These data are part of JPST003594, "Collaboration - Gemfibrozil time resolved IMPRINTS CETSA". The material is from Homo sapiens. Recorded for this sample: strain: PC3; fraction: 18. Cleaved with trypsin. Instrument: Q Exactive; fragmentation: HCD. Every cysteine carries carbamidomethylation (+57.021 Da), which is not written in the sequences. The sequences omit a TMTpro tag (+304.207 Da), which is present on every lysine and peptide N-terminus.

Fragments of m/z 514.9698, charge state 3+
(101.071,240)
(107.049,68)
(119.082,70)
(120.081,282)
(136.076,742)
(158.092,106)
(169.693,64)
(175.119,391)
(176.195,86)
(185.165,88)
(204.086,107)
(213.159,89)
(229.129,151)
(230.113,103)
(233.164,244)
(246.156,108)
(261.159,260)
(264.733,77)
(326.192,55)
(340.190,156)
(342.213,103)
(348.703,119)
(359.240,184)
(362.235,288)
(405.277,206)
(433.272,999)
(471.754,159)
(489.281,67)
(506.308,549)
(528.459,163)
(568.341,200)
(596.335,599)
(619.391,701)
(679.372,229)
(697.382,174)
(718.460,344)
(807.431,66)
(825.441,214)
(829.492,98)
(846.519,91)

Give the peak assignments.
433.272 = b2, 136.076 = Y immonium, 619.391 = y5, 596.335 = b3, 506.308 = y4, 175.119 = y1, 718.460 = y6, 362.235 = b1, 120.081 = F immonium, 261.159 = internal IF, 233.164 = internal IF-CO, 101.071 = Q immonium, 679.372 = b4-H2O, 825.441 = b5, 405.277 = a2, 568.341 = a3, 359.240 = y3, 697.382 = b4, 229.129 = y2-NH3, 246.156 = y2, 158.092 = y1-NH3, 230.113 = internal TQ, 342.213 = y3-NH3, 829.492 = y7-NH3, 846.519 = y7, 213.159 = internal VI, 185.165 = internal VI-CO, 489.281 = y4-NH3, 807.431 = b5-H2O

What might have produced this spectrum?
GAYTQVIFLAR
Conf.: 0.99
Not ruled out: none in contention

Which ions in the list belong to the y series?
y1, y2, y3, y4, y5, y6 and y7.

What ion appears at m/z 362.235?
What appears at m/z 362.235 is b1, namely the first residue (G), charge 1+.

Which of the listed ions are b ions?
b1, b2, b3, b4 and b5.

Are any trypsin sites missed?
Count: 0.